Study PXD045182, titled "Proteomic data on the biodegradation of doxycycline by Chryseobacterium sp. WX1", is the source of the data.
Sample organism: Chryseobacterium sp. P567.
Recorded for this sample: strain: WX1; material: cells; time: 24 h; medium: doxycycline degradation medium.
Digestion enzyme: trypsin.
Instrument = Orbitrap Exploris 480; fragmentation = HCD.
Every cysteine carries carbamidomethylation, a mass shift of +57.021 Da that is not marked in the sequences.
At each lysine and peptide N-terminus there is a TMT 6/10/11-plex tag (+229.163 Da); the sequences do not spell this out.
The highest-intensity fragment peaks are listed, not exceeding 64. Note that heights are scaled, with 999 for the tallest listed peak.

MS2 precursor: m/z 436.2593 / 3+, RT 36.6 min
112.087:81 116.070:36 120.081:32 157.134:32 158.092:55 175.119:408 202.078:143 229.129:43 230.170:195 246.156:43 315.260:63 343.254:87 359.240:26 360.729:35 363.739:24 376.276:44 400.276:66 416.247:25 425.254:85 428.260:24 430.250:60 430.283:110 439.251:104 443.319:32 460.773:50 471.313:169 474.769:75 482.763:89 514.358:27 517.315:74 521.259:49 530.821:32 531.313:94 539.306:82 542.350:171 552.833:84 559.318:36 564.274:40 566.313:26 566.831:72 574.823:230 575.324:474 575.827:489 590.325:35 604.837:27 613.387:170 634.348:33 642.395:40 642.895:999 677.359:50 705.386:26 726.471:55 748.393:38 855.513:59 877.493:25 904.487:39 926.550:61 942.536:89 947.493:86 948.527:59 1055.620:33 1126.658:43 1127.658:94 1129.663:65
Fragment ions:
175.12 y1
246.16 y2
359.24 y3
482.76 y10²⁺
343.25 b1
400.28 b2
471.31 b3
542.35 b4
613.39 b5
726.47 b6
877.49 b7
948.53 b8
158.09 y1-NH3
229.13 y2-NH3
564.27 y5-NH3
677.36 y6-NH3
748.39 y7-NH3
947.49 y10-NH3
315.26 a1
443.32 a3
514.36 a4
112.09 imm R-NH3
230.17 cleaved tag
Best hit: IGAAALEAIAR and a sodium ion in place of a proton (+21.982 Da), position not fixed by the fragments
Estimated probability: 0.90
Observed mass: 1305.756 Da